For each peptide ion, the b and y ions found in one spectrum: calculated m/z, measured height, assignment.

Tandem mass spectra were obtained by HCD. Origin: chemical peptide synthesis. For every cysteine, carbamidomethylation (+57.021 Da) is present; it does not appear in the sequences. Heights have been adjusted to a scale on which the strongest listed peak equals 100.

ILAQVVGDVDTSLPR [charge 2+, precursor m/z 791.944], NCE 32
1469.796, 1 <y14>
1356.712, 16 <y13>
1285.675, 9 <y12>
1157.616, 43 <y11>
1058.548, 100 <y10>
959.479, 95 <y9>
902.458, 14 <y8>
895.525, 1 <b9>
796.456, 1 <b8>
787.431, 24 <y7>
688.362, 14 <y6>
681.429, 1 <b7>
678.859, 1 <y13++>
643.341, 1 <y12++>
624.408, 3 <b6>
579.312, 1 <y11++>
573.336, 28 <y5>
529.777, 1 <y10++>
525.340, 15 <b5>
472.288, 5 <y4>
426.271, 20 <b4>
385.256, 4 <y3>
298.213, 13 <b3>
272.172, 18 <y2>
227.175, 45 <b2>
175.119, 3 <y1>

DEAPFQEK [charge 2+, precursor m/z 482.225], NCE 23
817.336, 1 <b7>
719.372, 59 <y6>
688.294, 1 <b6>
648.335, 100 <y5>
560.235, 1 <b5>
551.282, 4 <y4>
424.711, 1 <y7++>
413.167, 1 <b4>
404.214, 2 <y3>
360.190, 14 <y6++>
324.671, 19 <y5++>
316.114, 31 <b3>
276.155, 2 <y2>
245.077, 97 <b2>
147.113, 2 <y1>

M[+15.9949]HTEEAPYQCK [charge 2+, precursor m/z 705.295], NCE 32
1263.477, 2 <b10>
1262.547, 5 <y10>
1125.488, 65 <y9>
1103.446, 7 <b9>
1024.440, 29 <y8>
975.388, 9 <b8>
895.398, 18 <y7>
812.324, 2 <b7>
766.355, 34 <y6>
715.272, 42 <b6>
695.318, 85 <y5>
644.234, 18 <b5>
631.777, 23 <y10++>
598.265, 8 <y4>
552.227, 2 <b9++>
515.192, 9 <b4>
488.197, 1 <b8++>
435.202, 15 <y3>
406.666, 6 <b7++>
386.149, 18 <b3>
358.139, 1 <b6++>
307.143, 63 <y2>
285.102, 100 <b2>
147.113, 10 <y1>

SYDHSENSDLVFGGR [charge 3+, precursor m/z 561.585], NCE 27
1247.517, 3 <b11>
1148.449, 21 <b10>
1035.365, 30 <b9>
920.338, 2 <b8>
850.442, 1 <y8>
833.306, 4 <b7>
763.410, 4 <y7>
719.263, 3 <b6>
716.826, 1 <y13++>
659.313, 1 <y12++>
648.383, 11 <y6>
624.262, 1 <b11++>
590.221, 1 <b5>
574.728, 7 <b10++>
535.299, 45 <y5>
518.186, 21 <b9++>
503.188, 2 <b4>
460.673, 3 <b8++>
436.230, 100 <y4>
417.157, 3 <b7++>
366.130, 1 <b3>
360.135, 1 <b6++>
324.695, 1 <y6++>
289.162, 22 <y3>
268.153, 5 <y5++>
251.103, 2 <b2>
232.140, 2 <y2>
218.619, 6 <y4++>
175.119, 2 <y1>

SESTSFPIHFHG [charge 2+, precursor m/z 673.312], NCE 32
1133.526, 1 <b10>
1129.542, 22 <y10>
1042.510, 12 <y9>
986.458, 1 <b9>
941.463, 28 <y8>
854.431, 27 <y7>
707.362, 100 <y6>
639.262, 1 <b6>
629.796, 1 <y11++>
610.310, 8 <y5>
565.275, 4 <y10++>
521.759, 2 <y9++>
497.226, 40 <y4>
492.194, 2 <b5>
471.235, 2 <y8++>
427.719, 5 <y7++>
360.167, 20 <y3>
354.185, 10 <y6++>
304.114, 15 <b3>
217.082, 69 <b2>
213.098, 26 <y2>

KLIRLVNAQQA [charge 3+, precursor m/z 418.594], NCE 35
1036.663, 3 <b9>
908.604, 17 <b8>
837.567, 15 <b7>
723.524, 11 <b6>
624.456, 4 <b5>
518.835, 20 <b9++>
511.371, 5 <b4>
454.806, 100 <b8++>
419.287, 57 <b7++>
417.209, 1 <y4>
362.266, 18 <b6++>
355.270, 2 <b3>
312.731, 7 <b5++>
256.189, 2 <b4++>
242.186, 8 <b2>
218.114, 9 <y2>

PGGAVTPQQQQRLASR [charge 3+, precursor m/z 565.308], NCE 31
798.932, 100 <y15++>
770.421, 41 <y14++>
741.910, 8 <y13++>
706.392, 34 <y12++>
656.858, 44 <y11++>
606.334, 40 <y10++>
557.807, 1 <y9++>
493.778, 1 <y8++>
483.256, 3 <b6>
446.272, 1 <y4>
382.208, 7 <b5>
333.188, 1 <y3>
283.140, 18 <b4>
262.151, 1 <y2>
212.103, 9 <b3>
175.119, 2 <y1>
155.081, 9 <b2>

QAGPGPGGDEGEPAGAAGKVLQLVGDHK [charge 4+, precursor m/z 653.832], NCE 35
1264.737, 10 <y12>
1193.700, 25 <y11>
1052.428, 25 <b12>
1008.584, 44 <y9>
923.385, 19 <b11>
909.515, 61 <y8>
866.364, 9 <b10>
796.431, 23 <y7>
780.946, 85 <y16++>
737.321, 20 <b9>
732.420, 54 <y15++>
696.902, 69 <y14++>
668.391, 61 <y13++>
668.373, 61 <y6>
664.345, 11 <y20+++>
632.872, 24 <y12++>
622.294, 11 <b8>
565.273, 8 <b7>
555.289, 41 <y5>
520.967, 24 <y16+++>
456.220, 44 <y4>
411.199, 36 <b5>
399.199, 7 <y3>
354.177, 8 <b4>
284.172, 100 <y2>
257.124, 15 <b3>
200.103, 33 <b2>
147.113, 40 <y1>

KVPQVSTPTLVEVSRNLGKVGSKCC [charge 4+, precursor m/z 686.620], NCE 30
1146.096, 36 <y21++>
1096.562, 34 <y20++>
1002.522, 100 <y18++>
953.995, 27 <y17++>
938.531, 36 <b9>
903.472, 38 <y16++>
846.930, 97 <y15++>
839.437, 41 <y23+++>
797.395, 89 <y14++>
740.430, 16 <b7>
732.874, 46 <y13++>
710.296, 37 <y6>
683.340, 30 <y12++>
668.684, 51 <y18+++>
611.228, 75 <y5>
453.282, 13 <b4>
339.079, 29 <y2>
228.171, 31 <b2>
179.048, 77 <y1>

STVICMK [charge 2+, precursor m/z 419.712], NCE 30
751.384, 6 <y6>
650.336, 85 <y5>
551.268, 100 <y4>
438.184, 79 <y3>
325.672, 1 <y5++>
288.155, 1 <b3>
278.153, 30 <y2>
189.087, 34 <b2>
147.113, 20 <y1>